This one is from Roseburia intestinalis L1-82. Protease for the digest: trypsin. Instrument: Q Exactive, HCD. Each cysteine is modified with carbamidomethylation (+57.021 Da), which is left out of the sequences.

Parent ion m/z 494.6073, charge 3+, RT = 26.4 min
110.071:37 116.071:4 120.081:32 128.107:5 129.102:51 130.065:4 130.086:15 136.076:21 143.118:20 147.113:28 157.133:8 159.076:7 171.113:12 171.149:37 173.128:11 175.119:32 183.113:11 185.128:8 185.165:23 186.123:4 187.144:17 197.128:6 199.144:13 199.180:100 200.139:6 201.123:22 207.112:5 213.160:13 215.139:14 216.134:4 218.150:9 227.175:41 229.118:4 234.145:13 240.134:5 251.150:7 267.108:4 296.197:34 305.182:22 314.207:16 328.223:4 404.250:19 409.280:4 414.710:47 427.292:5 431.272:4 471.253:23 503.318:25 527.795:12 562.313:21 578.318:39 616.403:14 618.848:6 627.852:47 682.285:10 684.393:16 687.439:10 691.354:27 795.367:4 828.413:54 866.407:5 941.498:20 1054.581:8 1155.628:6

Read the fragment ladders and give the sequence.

Precursor (3+) at m/z 494.6073: neutral mass 1480.800 Da.

Take water plus a proton (19.018) as the start and read the y series from the C-terminus:
y1 147.113: +128.095 = K
y2 218.150: +71.037 = A
y3 305.182: +87.032 = S
y4 404.250: +99.068 = V
y5 503.318: +99.068 = V
y6 616.403: +113.085 = L/I
y7 687.439: +71.036 = A
Step from the last y ion to MH+: 794.37 = a gap of unknown composition

b series read N-terminus first; origin at a proton (1.007):
b ion 682.285: +681.278 = a gap of unknown composition
b ion 795.367: +113.082 = L/I
b ion 866.407: +71.040 = A

From these steps alone: [gap 681.278]LALVVSAK. L = Leu or Ile.

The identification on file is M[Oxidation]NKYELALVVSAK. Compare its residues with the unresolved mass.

M[Oxidation]NKYE accounts for the 681.278 gap (calc. 681.279).
Total: 1480.796 Da calculated, 1480.800 Da from the precursor.

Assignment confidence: 0.99
Assignments: 129.102 = y1-H2O+; 130.086 = y1-NH3+; 136.076 = imm(Y); 147.113 = y1+; 200.139 = y2-H2O+; 201.123 = y2-NH3+; 218.150 = y2+; 305.182 = y3+; 404.250 = y4+; 503.318 = y5+; 616.403 = y6+; 682.285 = b5+; 687.439 = y7+; 795.367 = b6+; 866.407 = b7+
Probably mixed in: ILVTLLHEMQKR [z=3] - 175.119 = y1+; 227.175 = b2+; 427.292 = b4+; 431.272 = y3+; 562.313 = y4+; 691.354 = y5+; 828.413 = y6+; 941.498 = y7+; 1054.581 = y8+; 1155.628 = y9+